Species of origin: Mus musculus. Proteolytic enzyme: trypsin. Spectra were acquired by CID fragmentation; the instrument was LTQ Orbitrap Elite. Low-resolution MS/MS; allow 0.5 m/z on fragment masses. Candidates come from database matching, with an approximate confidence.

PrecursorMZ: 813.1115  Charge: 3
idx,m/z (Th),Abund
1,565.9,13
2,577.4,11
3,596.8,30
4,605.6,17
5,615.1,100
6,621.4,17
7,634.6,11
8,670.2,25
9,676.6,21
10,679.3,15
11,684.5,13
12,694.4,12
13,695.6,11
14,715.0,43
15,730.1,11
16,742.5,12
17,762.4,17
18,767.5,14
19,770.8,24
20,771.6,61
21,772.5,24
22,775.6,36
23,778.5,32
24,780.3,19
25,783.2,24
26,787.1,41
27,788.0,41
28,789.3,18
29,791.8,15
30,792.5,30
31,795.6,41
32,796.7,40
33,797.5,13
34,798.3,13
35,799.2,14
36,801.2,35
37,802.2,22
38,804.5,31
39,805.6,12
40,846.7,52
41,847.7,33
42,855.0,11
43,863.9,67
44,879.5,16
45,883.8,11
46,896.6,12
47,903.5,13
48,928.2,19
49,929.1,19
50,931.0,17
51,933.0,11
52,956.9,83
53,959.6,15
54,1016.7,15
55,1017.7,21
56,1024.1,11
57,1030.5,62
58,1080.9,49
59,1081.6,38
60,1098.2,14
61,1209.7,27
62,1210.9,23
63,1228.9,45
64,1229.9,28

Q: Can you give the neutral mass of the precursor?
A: That works out to 2436.313 Da: (m/z − 1.00728) × 3.

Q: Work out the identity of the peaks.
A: 577.4: y5; 676.6: y6 +V; 775.6: y7 +V; 846.7: y8 +A; 1016.7: y10 +GI; 1228.9: y12 +PD; 615.1: y12^2; 679.3: y13^2 +Q; 771.6: y14^2 +K(cam); 863.9: y16^2 +AL; 928.2: y17^2 +E; 956.9: y18^2 +G; 1030.5: y19^2 +F; 1080.9: y20^2 +T; 896.6: b8; 1081.6: b9 +K(cam); 1209.7: b10 +Q; 605.6: b10^2; 931.0: b17^2; 694.4: b6-18; 879.5: b8-17; 959.6: y9 or b18^2; 847.7: y8 isotope; 1210.9: b10 isotope; 1229.9: y12 isotope

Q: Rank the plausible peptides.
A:
  YNTFGEALK(cam)QPDGIAVVGIFLK - probable

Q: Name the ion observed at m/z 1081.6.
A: Peak m/z 1081.6 -> b9: the first 9 residues (YNTFGEALK), charge 1+.